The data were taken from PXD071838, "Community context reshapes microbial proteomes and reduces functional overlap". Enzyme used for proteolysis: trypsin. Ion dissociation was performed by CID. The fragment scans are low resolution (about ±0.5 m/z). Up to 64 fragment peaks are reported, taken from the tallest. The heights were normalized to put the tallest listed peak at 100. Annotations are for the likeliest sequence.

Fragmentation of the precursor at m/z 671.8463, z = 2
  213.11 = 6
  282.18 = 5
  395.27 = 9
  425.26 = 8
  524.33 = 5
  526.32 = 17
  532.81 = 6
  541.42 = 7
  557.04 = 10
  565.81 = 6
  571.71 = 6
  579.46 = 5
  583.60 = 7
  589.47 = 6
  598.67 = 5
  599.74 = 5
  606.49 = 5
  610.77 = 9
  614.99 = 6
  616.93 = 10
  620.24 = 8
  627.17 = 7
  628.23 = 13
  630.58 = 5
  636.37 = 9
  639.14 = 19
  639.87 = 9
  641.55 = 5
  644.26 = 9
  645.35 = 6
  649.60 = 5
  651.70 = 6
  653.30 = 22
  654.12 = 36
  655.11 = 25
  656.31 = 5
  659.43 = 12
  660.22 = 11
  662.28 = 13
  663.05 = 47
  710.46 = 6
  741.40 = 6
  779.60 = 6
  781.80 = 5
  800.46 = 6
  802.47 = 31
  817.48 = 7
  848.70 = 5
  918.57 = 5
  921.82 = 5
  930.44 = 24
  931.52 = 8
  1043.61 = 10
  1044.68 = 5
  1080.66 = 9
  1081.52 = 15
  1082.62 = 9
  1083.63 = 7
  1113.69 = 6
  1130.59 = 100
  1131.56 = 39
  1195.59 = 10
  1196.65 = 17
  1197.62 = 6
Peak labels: y9 (1130.59), precursor-H2O^2 (663.05), y9 13C (1131.56), y6 (802.47), y7 (930.44), y4 (526.32), b10 (1196.65), b9 (1081.52), y8 (1043.61), y9-H2O^2 (557.04), b9 13C (1082.62), b4-H2O (395.27), y7 13C (931.52), y3 (425.26), b5 (541.42), b7 (817.48), b2 (213.11), y9^2 (565.81), b7-NH3 (800.46), b10 13C (1197.62), b5-NH3 (524.33), y8 13C (1044.68), b8 (918.57), b3-H2O (282.18)
Candidates:
1) LVSLQFETYDK 99%
Formula: C62H95N13O20 | Error: -2.7 ppm | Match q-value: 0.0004 | Source protein: Leucyl aminopeptidase (Aminopeptidase T) (SAMN02745229_00281, A0A1M5QEV9) | Protein positions: 40-50 | Protein's organism: Butyrivibrio fibrisolvens | Order not shown by the fragments: L1-V2, F6-E7